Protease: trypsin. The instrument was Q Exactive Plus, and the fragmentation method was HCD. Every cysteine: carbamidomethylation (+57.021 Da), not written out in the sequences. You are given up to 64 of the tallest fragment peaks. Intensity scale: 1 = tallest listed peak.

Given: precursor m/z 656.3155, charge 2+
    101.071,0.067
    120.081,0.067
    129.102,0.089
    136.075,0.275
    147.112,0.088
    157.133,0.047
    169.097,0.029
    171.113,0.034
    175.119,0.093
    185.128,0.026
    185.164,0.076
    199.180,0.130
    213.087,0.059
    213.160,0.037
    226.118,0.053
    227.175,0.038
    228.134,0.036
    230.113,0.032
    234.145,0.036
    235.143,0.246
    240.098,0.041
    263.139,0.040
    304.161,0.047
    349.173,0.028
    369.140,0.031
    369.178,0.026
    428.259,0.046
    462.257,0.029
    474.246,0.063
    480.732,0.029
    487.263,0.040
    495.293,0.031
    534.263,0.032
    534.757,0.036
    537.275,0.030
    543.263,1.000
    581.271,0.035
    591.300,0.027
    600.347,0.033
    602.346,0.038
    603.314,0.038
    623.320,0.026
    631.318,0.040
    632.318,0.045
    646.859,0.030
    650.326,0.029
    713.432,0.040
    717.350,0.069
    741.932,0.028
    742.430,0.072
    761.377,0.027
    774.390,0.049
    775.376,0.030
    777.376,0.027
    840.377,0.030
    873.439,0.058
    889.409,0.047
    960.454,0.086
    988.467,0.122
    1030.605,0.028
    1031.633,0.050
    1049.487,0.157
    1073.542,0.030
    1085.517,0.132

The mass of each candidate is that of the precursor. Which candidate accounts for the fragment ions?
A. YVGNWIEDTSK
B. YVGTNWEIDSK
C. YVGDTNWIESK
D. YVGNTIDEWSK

The answer is B. The b and y ion matches total 4 for A, 8 for B, 4 for C and 5 for D.

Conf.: confident, 99%
Peaks accounted for:
  129.102 y1-H2O
  136.075 imm(Y)
  147.112 y1
  234.145 y2
  235.143 a2
  263.139 b2
  349.173 y3
  462.257 y4
  591.300 y5
  777.376 y6
  1049.487 y9